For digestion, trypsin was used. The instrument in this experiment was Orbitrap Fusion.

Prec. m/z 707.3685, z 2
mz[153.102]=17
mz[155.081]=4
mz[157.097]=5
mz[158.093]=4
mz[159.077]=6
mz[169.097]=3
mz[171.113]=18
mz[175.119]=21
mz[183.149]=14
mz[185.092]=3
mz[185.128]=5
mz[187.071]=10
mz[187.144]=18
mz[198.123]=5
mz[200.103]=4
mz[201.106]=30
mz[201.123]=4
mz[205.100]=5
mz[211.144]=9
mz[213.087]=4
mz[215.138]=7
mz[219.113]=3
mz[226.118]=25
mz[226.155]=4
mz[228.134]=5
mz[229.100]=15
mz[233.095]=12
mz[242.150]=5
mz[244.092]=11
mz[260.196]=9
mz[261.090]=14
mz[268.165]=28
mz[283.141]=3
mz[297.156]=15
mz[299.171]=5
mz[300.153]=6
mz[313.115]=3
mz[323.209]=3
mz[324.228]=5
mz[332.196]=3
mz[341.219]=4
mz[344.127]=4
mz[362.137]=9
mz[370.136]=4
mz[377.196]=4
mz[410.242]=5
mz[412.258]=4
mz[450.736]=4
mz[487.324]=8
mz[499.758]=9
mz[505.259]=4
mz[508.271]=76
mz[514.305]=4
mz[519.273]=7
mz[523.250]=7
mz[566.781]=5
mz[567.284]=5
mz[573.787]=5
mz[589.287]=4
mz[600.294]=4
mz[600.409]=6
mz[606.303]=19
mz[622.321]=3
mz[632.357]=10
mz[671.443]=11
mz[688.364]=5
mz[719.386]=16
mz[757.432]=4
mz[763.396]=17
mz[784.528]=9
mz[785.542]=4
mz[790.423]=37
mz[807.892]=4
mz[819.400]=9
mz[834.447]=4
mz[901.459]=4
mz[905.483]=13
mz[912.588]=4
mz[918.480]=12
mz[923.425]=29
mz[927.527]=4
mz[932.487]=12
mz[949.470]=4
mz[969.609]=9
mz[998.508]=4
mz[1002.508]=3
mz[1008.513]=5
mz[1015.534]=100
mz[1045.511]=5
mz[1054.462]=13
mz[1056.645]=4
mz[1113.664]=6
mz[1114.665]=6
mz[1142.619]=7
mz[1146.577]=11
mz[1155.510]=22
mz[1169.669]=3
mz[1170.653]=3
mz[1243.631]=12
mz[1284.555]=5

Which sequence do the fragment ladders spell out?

Precursor neutral mass is 1412.722 Da (m/z 707.3685, charge state 2+).

y ladder, read from the C-terminal end, beginning with water plus a proton (19.018):
y1 175.119: +156.101 = R
y3 377.196: +202.077 = tentatively A + M, or D + S, or T + T, order unknown
y4 505.259: +128.063 = Q
y5 606.303: +101.044 = T
y6 719.386: +113.083 = L/I
y7 790.423: +71.037 = A
y8 918.480: +128.057 = Q
y9 1015.534: +97.054 = P
y10 1146.577: +131.043 = M
y11 1243.631: +97.054 = P
How far from the last y ion to MH+? 170.10 = tentatively A + V, or G + L/I, order unknown

b ladder as read from the N-terminus, with a proton (1.007) as the base:
b2 171.113: +170.106 = tentatively A + V, or G + L/I, order unknown
b3 268.165: +97.052 = P

That gives (170.106 Da)PMPQALTQ(202.077 Da)R; these steps do not settle the rest. Read L as L or I.

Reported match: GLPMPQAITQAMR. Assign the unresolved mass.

170.106 Da is GL, whose residues add up to 170.106.
202.077 Da is AM, whose residues add up to 202.078.
The whole peptide comes to 1412.727 Da, against 1412.722 measured.

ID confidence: firm, 99%
Peak assignments:
153.102: b2-H2O
158.093: y1-NH3
171.113: b2
175.119: y1
183.149: internal LP-CO
185.128: internal AI
187.144: internal IT-CO
198.123: internal PQ-CO
200.103: internal QA
201.106: internal PM-CO
211.144: internal LP
215.138: internal IT
226.118: internal PQ
229.100: internal PM
268.165: b3
297.156: internal PQA
377.196: y3
410.242: internal PQAI
450.736: y8-H2O^2+
499.758: y9-NH3^2+
505.259: y4
508.271: y9^2+
573.787: y10^2+
606.303: y5
622.321: y11^2+
719.386: y6
790.423: y7
901.459: y8-NH3
918.480: y8
998.508: y9-NH3
1015.534: y9
1146.577: y10
1243.631: y11
Probable co-eluting peptide: METMC(cam)MLNMVR/2 at m/z 708.30, with b2 261.090, b3 362.137, y4 519.273, y5 632.357, y6 763.396, y7 923.425, y8 1054.462, y9 1155.510, y10 1284.555